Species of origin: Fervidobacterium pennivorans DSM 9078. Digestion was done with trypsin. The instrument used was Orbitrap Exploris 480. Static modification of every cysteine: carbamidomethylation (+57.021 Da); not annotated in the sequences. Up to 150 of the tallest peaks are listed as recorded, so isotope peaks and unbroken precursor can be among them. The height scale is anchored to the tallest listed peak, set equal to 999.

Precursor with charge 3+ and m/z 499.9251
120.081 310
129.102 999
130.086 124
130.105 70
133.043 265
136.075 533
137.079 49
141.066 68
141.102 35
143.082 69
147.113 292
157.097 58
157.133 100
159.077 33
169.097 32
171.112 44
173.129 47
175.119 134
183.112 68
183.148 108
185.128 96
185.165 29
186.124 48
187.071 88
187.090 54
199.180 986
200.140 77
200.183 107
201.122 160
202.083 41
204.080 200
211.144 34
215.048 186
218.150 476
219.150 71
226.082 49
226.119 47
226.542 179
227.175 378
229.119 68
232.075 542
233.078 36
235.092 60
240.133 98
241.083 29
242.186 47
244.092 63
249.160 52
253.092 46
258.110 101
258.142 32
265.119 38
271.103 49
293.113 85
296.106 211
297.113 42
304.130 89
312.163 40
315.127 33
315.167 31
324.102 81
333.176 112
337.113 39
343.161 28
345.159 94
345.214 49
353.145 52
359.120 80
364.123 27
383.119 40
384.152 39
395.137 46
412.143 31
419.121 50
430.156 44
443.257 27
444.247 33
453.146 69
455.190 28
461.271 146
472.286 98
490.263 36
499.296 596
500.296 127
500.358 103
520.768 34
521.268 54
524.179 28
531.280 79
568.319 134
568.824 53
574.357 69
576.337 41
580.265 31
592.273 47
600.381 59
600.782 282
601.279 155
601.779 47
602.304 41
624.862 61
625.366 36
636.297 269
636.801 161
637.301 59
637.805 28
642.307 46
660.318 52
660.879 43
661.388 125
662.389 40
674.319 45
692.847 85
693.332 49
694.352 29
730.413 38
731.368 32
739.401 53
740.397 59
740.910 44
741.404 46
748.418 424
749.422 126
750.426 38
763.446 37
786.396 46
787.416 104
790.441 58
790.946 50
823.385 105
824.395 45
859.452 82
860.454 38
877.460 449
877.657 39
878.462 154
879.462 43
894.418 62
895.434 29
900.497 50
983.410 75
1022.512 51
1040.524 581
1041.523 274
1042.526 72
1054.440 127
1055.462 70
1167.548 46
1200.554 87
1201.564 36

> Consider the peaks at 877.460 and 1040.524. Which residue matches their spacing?
Subtraction gives 163.064, which matches the residue mass of tyrosine (Y) (163.063).

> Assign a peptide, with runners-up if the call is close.
ILACYESSLKDAK
ID confidence: 99%
Other contenders: none close

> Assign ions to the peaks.
- y1-H2O, 129.102
- y1-NH3, 130.086
- y1-H2O isotope, 130.105
- immonium C(cam), 133.043
- immonium Y, 136.075
- immonium Y isotope, 137.079
- y1, 147.113
- internal-LA-CO, 157.133
- internal-DA-CO, 159.077
- internal-LA, 185.128
- internal-DA, 187.071
- a2, 199.180
- y2-H2O, 200.140
- a2 isotope, 200.183
- y2-NH3, 201.122
- internal-AC-CO, 204.080
- y2, 218.150
- y2 isotope, 219.150
- b2, 227.175
- internal-AC, 232.075
- internal-AC isotope, 233.078
- internal-LK, 242.186
- internal-YE-CO, 265.119
- internal-YE, 293.113
- internal-CY-CO, 296.106
- y3-H2O, 315.167
- internal-CY, 324.102
- y3, 333.176
- internal-LAC, 345.159
- internal-ACY, 395.137
- y4-H2O, 443.257
- y4-NH3, 444.247
- internal-CYE, 453.146
- y4, 461.271
- y9 2+, 520.768
- internal-ACYE, 524.179
- y5, 574.357
- y10-NH3 2+, 592.273
- y10 2+, 600.782
- y10 2+ isotope, 601.279
- y10 2+ 2nd isotope, 601.779
- y11 2+, 636.297
- y11 2+ isotope, 636.801
- y11 2+ 2nd isotope, 637.301
- y11 2+ 3rd isotope, 637.805
- y6, 661.388
- y6 isotope, 662.389
- y12 2+, 692.847
- y7-H2O, 730.413
- y7, 748.418
- y7 isotope, 749.422
- y7 2nd isotope, 750.426
- y8-H2O, 859.452
- y8-H2O isotope, 860.454
- y8, 877.460
- y8 isotope, 878.462
- y8 2nd isotope, 879.462
- y9-H2O, 1022.512
- y9, 1040.524
- y9 isotope, 1041.523
- y9 2nd isotope, 1042.526
- y10, 1200.554
- y10 isotope, 1201.564

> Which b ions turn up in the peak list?
b2.

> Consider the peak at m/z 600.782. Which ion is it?
The peak at m/z 600.782 comes from y10 2+, that is, the last 10 residues (CYESSLKDAK), charge 2+.

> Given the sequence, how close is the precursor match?
Referenced to the computed m/z of 499.9254, the error is -0.7 ppm.